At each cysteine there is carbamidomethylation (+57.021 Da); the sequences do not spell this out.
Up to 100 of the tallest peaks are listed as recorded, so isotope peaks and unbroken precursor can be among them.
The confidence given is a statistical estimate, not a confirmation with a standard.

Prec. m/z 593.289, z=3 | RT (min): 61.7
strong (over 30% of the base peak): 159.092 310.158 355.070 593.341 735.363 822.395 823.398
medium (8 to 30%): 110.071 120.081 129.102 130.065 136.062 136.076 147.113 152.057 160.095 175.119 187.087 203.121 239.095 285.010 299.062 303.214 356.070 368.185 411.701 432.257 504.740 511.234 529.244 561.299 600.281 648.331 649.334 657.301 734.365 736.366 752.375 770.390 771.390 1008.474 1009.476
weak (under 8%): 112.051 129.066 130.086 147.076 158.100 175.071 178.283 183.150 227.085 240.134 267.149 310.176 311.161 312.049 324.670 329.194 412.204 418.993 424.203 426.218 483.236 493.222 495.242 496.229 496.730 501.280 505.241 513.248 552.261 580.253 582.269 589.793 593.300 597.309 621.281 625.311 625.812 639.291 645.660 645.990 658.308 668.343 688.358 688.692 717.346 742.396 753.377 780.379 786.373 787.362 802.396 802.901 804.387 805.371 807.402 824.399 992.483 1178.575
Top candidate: SSK[+226.0776]AGLWSSSEEKR
Certainty: 90%
Modified residues: biotinylation on K3
Monoisotopic mass: 1776.8465 Da
Backbone bonds with an ion: 12 of 13
Taxon: Mus musculus
Neutral mass: 1776.845 Da
Residues whose order the peaks leave open: none
Matched peaks: int AG at 129.066 | a2+ at 147.076 | imm W at 159.092 | imm W 13C at 160.095 | b2+ at 175.071 | y1+ at 175.119 | y2+ at 303.214 | y5++ at 324.670 | y6++ at 368.185 | y7++ at 411.701 | y7++ 13C at 412.204 | int K[+226.0776]A at 426.218 | y3+ at 432.257 | int K[+226.0776]AG at 483.236 | y8-NH3++ at 496.229 | y8-NH3++ 13C at 496.730 | y8++ at 504.740 | y8++ 13C at 505.241 | b3-H2O+ at 511.234 | b8-H2O++ at 513.248 | b3+ at 529.244 | y4+ at 561.299 | b4-H2O+ at 582.269 | y10++ at 589.793 | b4+ at 600.281 | y11++ at 625.311 | y11++ 13C at 625.812 | b5-H2O+ at 639.291 | y5+ at 648.331 | y5+ 13C at 649.334 | b5+ at 657.301 | b5+ 13C at 658.308 | y6-H2O+ at 717.346 | y6+ at 735.363 | y6+ 13C at 736.366 | a6+ at 742.396 | b6-H2O+ at 752.375 | b6-H2O+ 13C at 753.377 | b6+ at 770.390 | b6+ 13C at 771.390 | y12++ at 802.396 | y12++ 13C at 802.901 | y7-H2O+ at 804.387 | y7-NH3+ at 805.371 | y7+ at 822.395 | y7+ 13C at 823.398 | y7+ 13C2 at 824.399 | y8+ at 1008.474 | y8+ 13C at 1009.476 | y10+ at 1178.575

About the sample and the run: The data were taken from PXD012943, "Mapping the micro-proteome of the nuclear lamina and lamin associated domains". The sample derives from Mus musculus. Protein digestion was performed with trypsin. Note that the data were acquired on LTQ Orbitrap with HCD fragmentation.